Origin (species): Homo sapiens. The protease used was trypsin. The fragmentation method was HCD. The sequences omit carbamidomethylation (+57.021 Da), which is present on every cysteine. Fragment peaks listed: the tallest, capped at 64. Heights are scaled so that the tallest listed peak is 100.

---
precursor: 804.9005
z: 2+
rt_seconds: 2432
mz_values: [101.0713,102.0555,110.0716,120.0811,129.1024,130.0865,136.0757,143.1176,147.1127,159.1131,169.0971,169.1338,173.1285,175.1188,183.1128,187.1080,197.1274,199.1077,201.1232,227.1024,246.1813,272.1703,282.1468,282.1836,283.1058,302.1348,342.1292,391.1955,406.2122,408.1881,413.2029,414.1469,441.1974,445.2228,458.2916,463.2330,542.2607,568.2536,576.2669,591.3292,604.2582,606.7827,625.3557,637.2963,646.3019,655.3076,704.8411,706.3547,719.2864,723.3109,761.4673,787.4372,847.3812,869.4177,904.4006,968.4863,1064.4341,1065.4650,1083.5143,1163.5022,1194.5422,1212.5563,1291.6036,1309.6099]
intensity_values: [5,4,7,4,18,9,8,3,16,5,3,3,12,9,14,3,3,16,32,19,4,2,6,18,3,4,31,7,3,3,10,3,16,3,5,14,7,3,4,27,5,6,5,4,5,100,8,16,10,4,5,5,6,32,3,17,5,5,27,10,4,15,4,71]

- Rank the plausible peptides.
  ISVPEDVYDKGCVK 99%

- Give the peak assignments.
  102.0555 immonium E | 129.1024 y1-H2O+ | 130.0865 y1-NH3+ | 136.0757 immonium Y | 147.1127 y1+ | 159.1131 internal SV-CO | 169.0971 internal SV-H2O | 169.1338 internal VP-CO | 173.1285 a2+ | 183.1128 b2-H2O+ | 187.1080 internal SV | 197.1274 internal VP | 199.1077 internal PE-CO | 201.1232 b2+ | 227.1024 internal PE | 246.1813 y2+ | 282.1836 b3-H2O+ | 342.1292 internal PED | 406.2122 y3+ | 413.2029 internal SVPE | 441.1974 internal VPED | 445.2228 y4-H2O+ | 463.2330 y4+ | 542.2607 y9++ | 591.3292 y5+ | 604.2582 internal PEDVY | 606.7827 y10++ | 646.3019 y11-H2O++ | 655.3076 y11++ | 704.8411 y12++ | 706.3547 y6+ | 719.2864 internal PEDVYD | 869.4177 y7+ | 968.4863 y8+ | 1083.5143 y9+ | 1194.5422 y10-H2O+ | 1212.5563 y10+ | 1291.6036 y11-H2O+ | 1309.6099 y11+

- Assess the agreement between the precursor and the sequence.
  The mass error is 0.0 ppm, as the calculated m/z is 804.9005.

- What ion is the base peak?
  Peak m/z 655.3076 -> y11++: the last 11 residues (PEDVYDKGCVK), charge 2+.